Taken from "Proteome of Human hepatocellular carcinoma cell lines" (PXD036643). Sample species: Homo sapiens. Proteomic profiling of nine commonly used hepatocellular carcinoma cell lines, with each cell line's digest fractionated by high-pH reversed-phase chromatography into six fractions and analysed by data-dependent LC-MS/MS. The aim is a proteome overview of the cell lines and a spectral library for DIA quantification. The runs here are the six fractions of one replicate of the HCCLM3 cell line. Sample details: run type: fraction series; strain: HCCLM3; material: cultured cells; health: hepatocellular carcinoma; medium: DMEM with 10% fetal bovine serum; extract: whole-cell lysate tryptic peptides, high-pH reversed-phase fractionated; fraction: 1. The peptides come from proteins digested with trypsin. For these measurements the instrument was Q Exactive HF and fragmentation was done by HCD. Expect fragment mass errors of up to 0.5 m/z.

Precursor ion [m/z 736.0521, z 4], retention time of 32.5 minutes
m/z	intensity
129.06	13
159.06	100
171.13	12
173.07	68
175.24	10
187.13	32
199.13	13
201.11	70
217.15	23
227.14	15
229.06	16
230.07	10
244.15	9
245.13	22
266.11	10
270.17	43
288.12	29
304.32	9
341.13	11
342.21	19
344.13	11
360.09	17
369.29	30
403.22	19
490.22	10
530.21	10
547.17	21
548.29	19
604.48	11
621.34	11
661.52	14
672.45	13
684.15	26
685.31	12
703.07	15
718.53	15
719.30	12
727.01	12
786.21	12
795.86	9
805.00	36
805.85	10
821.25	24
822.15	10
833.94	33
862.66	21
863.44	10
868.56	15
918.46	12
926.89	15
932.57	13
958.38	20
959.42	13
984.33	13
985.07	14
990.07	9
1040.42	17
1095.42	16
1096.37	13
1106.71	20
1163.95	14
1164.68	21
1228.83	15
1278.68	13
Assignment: SVTVVEDDEDEDGDDLLHHHHGSHC[Carbamidomethyl]S
How sure: 99%
Formula: C118H173N37O50S; Calculated mass: 2940.1853 Da; Precursor mass error: -2.0 ppm; Bond coverage: 17 of 25; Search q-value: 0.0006; Species: Homo sapiens; Peptide ends: one end was not made by the enzyme
Identified fragments:
159.06 a2
270.17 b3-H2O
805.00 y14++
187.13 b2
369.29 b4-H2O
288.12 b3
684.15 y6
821.25 y7
862.66 y15++
547.17 y5
958.38 y8
1106.71 y19++
403.22 y3
1095.42 y9
926.89 y16++
661.52 y11++
1163.95 y20++
959.42 y8 isotope
984.33 y17++
1096.37 y9 isotope
685.31 y6 isotope
266.11 y2
822.15 y7 isotope
490.22 y4
795.86 y14-H2O++